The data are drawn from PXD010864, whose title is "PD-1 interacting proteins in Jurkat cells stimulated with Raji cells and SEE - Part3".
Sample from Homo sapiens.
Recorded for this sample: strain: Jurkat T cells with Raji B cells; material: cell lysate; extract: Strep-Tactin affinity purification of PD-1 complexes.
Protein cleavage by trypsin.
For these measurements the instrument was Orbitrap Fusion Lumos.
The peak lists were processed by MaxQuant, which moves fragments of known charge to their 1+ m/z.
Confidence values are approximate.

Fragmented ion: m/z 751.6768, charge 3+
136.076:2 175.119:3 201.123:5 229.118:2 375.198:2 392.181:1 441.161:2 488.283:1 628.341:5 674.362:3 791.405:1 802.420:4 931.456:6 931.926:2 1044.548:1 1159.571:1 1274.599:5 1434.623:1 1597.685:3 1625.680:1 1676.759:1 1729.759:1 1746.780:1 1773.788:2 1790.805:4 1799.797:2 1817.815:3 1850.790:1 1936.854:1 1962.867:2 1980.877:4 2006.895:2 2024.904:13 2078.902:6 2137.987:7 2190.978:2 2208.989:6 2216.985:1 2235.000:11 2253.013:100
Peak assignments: -
Best candidate: not identified
Measured neutral mass: 2252.009 Da